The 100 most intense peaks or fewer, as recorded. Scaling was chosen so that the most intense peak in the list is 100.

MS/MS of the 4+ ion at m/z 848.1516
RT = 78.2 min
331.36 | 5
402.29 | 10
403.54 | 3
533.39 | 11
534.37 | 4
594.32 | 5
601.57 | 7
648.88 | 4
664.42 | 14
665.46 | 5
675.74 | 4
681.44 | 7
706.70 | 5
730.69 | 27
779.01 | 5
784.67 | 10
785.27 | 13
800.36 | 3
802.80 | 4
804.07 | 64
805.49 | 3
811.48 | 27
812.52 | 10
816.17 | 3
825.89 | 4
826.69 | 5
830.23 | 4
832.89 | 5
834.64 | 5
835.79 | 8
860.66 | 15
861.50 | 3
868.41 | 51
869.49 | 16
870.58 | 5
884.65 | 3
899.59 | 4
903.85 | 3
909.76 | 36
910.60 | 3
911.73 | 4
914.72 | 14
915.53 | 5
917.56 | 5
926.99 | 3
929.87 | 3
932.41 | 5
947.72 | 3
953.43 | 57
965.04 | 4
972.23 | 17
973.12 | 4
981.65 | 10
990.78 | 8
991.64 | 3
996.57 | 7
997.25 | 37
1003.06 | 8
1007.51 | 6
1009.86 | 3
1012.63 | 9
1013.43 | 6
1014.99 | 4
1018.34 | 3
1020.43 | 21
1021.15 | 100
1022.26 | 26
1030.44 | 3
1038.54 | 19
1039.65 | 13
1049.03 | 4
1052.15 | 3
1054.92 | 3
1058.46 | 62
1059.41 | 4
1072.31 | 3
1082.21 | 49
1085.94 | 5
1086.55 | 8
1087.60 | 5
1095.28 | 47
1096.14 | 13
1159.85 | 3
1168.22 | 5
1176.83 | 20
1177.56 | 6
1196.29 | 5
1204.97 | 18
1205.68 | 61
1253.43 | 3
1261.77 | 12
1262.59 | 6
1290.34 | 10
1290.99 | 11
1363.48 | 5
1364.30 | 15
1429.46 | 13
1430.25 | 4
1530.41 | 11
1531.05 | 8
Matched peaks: [(1021.15, "b19++"), (868.41, "y8"), (1095.28, "b20++"), (811.48, "y7"), (1176.83, "b21++"), (1038.54, "y10"), (1204.97, "b22++"), (972.23, "b18++"), (869.49, "y8 M+1"), (664.42, "y6"), (914.72, "b17++"), (1039.65, "y10 M+1"), (1429.46, "b26++"), (1261.77, "b23++"), (533.39, "y5"), (1530.41, "b28++"), (812.52, "y7 M+1"), (1290.34, "b24++"), (981.65, "y9"), (402.29, "y4"), (1012.63, "b9 or b19-H2O++"), (681.44, "b6"), (594.32, "b5"), (331.36, "y3"), (665.46, "y6 M+1"), (534.37, "y5 M+1")]
Possible identities:
#1 M[Oxidation]DM[Oxidation]AISALFDGDLSKAEDVFYGLGFMMALAK (almost certain)
Mods: oxidation on M1 and oxidation on M3
Chemical formula: C151H233N33O47S4
Calculated monoisotopic mass: 3388.5739 Da
Mass error: +1.0 ppm
Bond coverage: 14 of 30
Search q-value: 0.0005
Measured neutral mass: 3388.577 Da
Residues whose order the peaks leave open: M1-I5, A7-E17, L29-K31

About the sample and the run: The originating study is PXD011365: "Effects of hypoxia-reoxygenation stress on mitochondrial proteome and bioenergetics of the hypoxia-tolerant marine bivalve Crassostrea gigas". The specimen is from Magallana gigas. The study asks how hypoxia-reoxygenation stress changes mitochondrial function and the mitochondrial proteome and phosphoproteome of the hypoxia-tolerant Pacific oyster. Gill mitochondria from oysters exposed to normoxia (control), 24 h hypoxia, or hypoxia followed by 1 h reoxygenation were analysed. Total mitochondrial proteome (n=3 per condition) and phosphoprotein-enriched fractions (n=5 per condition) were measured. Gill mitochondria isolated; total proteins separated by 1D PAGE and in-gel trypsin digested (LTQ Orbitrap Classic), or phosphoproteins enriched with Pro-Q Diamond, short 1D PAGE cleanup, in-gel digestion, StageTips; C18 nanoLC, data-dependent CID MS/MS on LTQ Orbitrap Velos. The sample: material: gill mitochondria. Proteins were cut into peptides with trypsin. Fragmentation technique: CID. Low-resolution MS/MS; allow 0.5 m/z on fragment masses.